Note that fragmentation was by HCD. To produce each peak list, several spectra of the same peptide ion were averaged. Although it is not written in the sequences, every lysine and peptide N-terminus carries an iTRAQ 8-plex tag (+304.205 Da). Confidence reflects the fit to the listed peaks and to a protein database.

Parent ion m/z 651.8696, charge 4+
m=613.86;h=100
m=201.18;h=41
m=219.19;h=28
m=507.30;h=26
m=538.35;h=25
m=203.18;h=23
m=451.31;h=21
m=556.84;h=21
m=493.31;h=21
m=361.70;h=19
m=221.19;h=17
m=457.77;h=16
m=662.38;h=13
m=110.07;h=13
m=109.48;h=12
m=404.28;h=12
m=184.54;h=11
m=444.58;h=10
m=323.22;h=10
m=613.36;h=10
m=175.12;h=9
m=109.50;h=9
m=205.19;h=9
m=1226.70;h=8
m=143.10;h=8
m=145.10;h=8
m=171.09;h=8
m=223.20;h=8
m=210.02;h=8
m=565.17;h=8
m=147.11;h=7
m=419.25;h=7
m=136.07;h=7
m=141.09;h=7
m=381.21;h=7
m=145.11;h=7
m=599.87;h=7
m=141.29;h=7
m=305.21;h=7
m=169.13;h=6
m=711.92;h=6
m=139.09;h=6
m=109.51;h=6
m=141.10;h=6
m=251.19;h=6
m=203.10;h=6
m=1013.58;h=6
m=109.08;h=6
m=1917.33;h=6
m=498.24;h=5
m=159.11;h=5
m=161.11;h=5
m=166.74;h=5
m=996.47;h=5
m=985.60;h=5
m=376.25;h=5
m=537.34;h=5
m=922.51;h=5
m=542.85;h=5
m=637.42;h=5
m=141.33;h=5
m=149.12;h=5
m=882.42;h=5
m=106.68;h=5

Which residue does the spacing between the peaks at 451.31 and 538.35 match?
The match is serine (S): gap 87.04, residue mass 87.03.

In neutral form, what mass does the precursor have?
The neutral mass is 2603.449 Da, from (m/z − 1.00728) × 4.

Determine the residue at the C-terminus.
Lysine, i.e. K.

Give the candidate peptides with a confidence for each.
VERPQVVNPVTENGGSVSK, confident

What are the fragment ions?
ion	m/z
tag ion	305.21
b1	404.28
y1	451.31
b5++	457.77
b6++	507.30
y2	538.35
b7++	556.84
b8++	613.86
y3	637.42
b9++	662.38
b10++	711.92
b8	1226.70

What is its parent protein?
Protein CLMP1 (CLMP1, O48802), residues 231 to 249.

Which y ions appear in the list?
y1, y2 and y3.